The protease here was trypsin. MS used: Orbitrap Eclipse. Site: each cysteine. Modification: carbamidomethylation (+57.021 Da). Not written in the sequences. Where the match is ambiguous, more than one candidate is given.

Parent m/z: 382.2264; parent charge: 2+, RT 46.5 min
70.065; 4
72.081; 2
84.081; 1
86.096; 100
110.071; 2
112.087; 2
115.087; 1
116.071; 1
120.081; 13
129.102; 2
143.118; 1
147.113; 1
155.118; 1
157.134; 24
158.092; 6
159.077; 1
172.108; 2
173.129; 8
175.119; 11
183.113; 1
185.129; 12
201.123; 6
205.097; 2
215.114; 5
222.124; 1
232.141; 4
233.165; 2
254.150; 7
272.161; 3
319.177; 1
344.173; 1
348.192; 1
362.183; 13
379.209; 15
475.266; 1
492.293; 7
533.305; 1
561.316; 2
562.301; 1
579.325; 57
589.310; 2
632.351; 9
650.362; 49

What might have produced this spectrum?
IASLFGR
Estimated probability: 0.99

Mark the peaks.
{"y1": 175.119, "y2": 232.141, "y3": 379.209, "y4": 492.293, "y5": 579.325, "y6": 650.362, "b2": 185.129, "b3": 272.161, "y1-17": 158.092, "y2-17": 215.114, "y3-17": 362.183, "y4-17": 475.266, "y5-18": 561.316, "y5-17": 562.301, "y6-18": 632.351, "b3-18": 254.150, "a2": 157.134, "int AS": 159.077, "int SL-28": 173.129, "int SL-18": 183.113, "int SL": 201.123, "int FG": 205.097, "int SLF": 348.192, "Imm-L/I": 86.096, "Imm-R-17": 112.087, "Imm-F": 120.081}

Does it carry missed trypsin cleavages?
No, none.

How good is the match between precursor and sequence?
theoretical_mz=382.2267; error=-0.8 ppm.

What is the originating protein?
Rhoptry kinase family protein ROP40 (Incomplete catalytic triad) (ROP40, S8G8N6), residues 82 to 88.